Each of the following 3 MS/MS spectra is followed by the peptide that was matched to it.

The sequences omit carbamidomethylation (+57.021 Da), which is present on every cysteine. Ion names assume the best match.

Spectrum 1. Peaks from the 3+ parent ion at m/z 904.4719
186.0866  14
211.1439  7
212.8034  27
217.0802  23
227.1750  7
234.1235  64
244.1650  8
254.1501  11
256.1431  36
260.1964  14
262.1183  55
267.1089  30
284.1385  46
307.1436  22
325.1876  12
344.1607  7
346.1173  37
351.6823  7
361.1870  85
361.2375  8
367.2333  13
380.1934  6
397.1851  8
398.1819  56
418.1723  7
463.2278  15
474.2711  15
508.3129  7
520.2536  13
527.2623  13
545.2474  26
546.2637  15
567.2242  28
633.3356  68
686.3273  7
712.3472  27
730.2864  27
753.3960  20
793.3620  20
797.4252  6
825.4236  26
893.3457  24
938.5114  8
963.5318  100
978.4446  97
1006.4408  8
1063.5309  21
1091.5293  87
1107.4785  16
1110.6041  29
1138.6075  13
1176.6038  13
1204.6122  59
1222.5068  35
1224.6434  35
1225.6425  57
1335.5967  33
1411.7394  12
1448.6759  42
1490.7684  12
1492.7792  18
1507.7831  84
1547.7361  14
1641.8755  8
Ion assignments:
260.1964,y2 +LK
508.3129,y4 +FT
753.3960,y6 +NM
963.5318,y8 +PI
1110.6041,y9 +F
1224.6434,y10 +N
1507.7831,y12 +PW
267.1089,b2 +HE
463.2278,b4 +PV
520.2536,b5 +G
633.3356,b6 +I
793.3620,b7 +C
397.1851,b7^2
978.4446,b9 +GQ
1091.5293,b10 +I
546.2637,b10^2
1204.6122,b11 +I
1063.5309,a10
186.0866,internal GQ
211.1439,internal IP
227.1750,internal II
254.1501,internal PVG
256.1431,internal PW-28
284.1385,internal PW
325.1876,internal PIN
346.1173,internal CGQ
367.2333,internal PVGI
398.1819,internal PWN
527.2623,internal PVGIC
545.2474,internal PWNF
Proposed sequence: HEPVGICGQIIPWNFPINMFTLK - fairly confident
Probable second peptide in the scan: NFVLLDTLYYMECK, 2+, precursor 904.94. Ions: b2 262.1183, y2 307.1436, b3 361.1870, b4 474.2711, y4 567.2242, y5 730.2864, y7 1006.4408, y8 1107.4785, y9 1222.5068, y10 1335.5967, y11 1448.6759

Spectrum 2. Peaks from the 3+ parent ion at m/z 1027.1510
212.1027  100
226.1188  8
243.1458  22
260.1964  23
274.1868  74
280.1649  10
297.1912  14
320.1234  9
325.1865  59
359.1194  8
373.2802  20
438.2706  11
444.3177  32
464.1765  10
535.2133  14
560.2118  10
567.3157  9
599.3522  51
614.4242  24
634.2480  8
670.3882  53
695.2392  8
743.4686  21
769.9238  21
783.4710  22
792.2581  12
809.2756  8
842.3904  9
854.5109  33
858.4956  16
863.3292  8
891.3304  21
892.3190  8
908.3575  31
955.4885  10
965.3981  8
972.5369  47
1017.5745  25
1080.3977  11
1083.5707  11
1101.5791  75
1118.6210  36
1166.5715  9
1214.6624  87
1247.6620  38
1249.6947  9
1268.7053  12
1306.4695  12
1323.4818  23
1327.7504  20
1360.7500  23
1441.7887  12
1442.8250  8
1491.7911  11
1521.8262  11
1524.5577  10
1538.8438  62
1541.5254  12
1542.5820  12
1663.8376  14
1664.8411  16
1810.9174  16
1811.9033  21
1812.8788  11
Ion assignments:
260.1964,y2 +LK
373.2802,y3 +L
444.3177,y4 +A
614.4242,y6 +GL
743.4686,y7 +E
858.4956,y8 +D
972.5369,y9 +N
1101.5791,y10 +E
1214.6624,y11 +L
1327.7504,y12 +I
1441.7887,y13 +N
1538.8438,y14 +P
769.9238,y14^2
464.1765,b4
535.2133,b5 +A
695.2392,b6 +C
908.3575,b8 +NV
1080.3977,b10 +GD
1323.4818,b13 +EGG
1083.5707,y10-18
1521.8262,y14-17
792.2581,b7-17
891.3304,b8-17
1306.4695,b13-17
1524.5577,b15-17
212.1027,internal PN
325.1865,internal PNI
359.1194,internal END
438.2706,internal PNIL
567.3157,internal PNILE
Proposed sequence: YGQDACNVGDEGGFAPNILENDEGLALLK - confident

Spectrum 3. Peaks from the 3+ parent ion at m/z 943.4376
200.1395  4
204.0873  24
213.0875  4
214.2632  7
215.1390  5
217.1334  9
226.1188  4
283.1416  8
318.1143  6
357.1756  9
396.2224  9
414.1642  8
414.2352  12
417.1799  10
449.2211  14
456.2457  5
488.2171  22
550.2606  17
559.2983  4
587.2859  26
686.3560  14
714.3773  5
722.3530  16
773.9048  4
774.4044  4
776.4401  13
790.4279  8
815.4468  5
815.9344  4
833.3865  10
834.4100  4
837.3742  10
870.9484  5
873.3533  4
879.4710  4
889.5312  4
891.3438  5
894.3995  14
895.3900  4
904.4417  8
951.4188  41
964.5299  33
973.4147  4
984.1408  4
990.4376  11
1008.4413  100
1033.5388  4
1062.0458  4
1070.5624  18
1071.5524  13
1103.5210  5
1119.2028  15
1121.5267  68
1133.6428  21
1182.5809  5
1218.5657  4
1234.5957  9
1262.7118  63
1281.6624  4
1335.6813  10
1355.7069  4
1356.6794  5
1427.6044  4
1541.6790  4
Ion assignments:
449.2211,y4
550.2606,y5 +T
722.3530,y7 +TA
837.3742,y8 +D
894.3995,y9 +G
951.4188,y10 +G
1008.4413,y11 +G
1121.5267,y12 +I
1234.5957,y13 +I
1335.6813,y14 +T
417.1799,b4
488.2171,b5 +A
587.2859,b6 +V
686.3560,b7 +V
833.3865,b8 +M[+15.9949]
904.4417,b9 +A
200.1395,y2-18
990.4376,y11-18
1103.5210,y12-18
215.1390,internal TI
318.1143,internal MDA
Proposed sequence: AVMDAVVM[+15.9949]ATENGSTTIIGGGDTATCAAK - fairly confident

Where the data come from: The sample derives from Dreissena polymorpha. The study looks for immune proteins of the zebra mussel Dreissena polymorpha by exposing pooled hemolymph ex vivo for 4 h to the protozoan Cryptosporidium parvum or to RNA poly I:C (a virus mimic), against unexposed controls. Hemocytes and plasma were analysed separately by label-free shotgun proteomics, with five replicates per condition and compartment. Protein digestion was performed with trypsin. Acquisition was done on Q Exactive HF.